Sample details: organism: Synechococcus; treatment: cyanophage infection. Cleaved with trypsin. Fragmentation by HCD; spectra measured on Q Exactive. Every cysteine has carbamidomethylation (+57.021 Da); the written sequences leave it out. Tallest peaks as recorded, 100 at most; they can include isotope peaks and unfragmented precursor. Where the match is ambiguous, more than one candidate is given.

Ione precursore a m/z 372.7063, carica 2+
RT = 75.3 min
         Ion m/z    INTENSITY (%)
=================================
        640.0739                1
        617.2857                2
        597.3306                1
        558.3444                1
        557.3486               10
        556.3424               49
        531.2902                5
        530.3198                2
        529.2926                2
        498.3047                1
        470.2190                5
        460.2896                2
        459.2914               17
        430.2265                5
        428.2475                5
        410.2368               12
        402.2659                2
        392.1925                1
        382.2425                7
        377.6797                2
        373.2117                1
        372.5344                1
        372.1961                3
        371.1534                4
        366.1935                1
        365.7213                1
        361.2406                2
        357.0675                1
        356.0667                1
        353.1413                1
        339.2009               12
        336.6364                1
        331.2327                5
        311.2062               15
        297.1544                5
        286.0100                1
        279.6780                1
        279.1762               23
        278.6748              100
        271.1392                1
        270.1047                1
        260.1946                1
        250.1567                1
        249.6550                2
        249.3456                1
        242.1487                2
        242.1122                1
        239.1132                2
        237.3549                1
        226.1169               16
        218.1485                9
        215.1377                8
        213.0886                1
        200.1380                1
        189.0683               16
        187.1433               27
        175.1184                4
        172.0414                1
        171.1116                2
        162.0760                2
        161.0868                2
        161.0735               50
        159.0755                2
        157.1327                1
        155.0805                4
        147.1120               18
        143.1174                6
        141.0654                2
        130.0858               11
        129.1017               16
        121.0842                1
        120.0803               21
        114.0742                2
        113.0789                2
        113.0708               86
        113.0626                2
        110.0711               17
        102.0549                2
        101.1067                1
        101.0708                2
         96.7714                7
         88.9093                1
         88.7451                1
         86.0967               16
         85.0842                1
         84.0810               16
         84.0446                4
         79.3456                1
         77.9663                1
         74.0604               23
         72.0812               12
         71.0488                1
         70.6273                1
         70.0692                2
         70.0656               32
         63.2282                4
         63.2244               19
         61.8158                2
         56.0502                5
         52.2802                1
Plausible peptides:
1) GMPGAIAK: 99%
Elemental formula: C32H57N9O9S
Precursor error: -2.6 ppm
Bond coverage: 6 of 7
Measured neutral mass: 743.398 Da
Interpreted peaks:
147.1120: y1
218.1485: y2
331.2327: y3
402.2659: y4
459.2914: y5
556.3424: y6
278.6748: y6++
189.0683: b2
129.1017: y1-H2O
130.0858: y1-NH3
200.1380: y2-H2O
161.0735: a2
155.0805: internal-PG
226.1169: internal-PGA
242.1487: internal-GAI
339.2009: internal-PGAI
410.2368: internal-PGAIA
70.0656: P immonium
84.0810: K-NH3 immonium
86.0967: L/I immonium
101.1067: K immonium
85.0842: K-NH3 immonium isotope
162.0760: a2 isotope
279.1762: y6++ isotope
279.6780: y6++ 2nd isotope
557.3486: y6 isotope